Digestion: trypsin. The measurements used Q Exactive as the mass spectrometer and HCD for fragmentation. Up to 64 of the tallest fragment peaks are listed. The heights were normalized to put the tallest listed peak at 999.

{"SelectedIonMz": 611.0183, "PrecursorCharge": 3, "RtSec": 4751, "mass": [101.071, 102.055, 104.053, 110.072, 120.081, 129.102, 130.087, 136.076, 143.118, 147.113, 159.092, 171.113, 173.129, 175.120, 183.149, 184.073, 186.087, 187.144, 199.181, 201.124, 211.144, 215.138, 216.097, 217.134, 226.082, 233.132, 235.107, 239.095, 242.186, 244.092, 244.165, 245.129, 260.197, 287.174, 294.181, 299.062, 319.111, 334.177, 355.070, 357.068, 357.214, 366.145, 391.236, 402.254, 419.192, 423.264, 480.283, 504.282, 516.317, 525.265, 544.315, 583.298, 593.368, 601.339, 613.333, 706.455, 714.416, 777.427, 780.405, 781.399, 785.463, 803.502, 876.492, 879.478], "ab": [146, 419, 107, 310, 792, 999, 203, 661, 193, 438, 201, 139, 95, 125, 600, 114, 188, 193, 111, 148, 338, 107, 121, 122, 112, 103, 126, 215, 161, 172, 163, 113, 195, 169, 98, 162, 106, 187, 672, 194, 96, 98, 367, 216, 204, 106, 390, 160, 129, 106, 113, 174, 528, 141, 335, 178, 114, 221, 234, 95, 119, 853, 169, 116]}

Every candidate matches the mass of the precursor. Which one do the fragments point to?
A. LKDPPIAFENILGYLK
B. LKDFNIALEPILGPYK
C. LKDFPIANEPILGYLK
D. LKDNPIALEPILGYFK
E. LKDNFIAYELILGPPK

It's C: LKDFPIANEPILGYLK. Matches among the b and y ions: 8 for A, 4 for B, 14 for C, 4 for D and 5 for E.

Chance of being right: 0.99
Annotated peaks:
ion	m/z
imm(E)	102.06
imm(F)	120.08
y1-H2O	129.10
y1-NH3	130.09
imm(Y)	136.08
y1	147.11
b2	242.19
y2	260.20
internal-LGY	334.18
b3	357.21
y7(2+)	402.25
y3	423.26
y4	480.28
b4	504.28
internal-PIANE	525.27
internal-PILGY	544.32
y5	593.37
b5	601.34
y6	706.46
b6	714.42
b14-H2O(2+)	777.43
b7	785.46
y7	803.50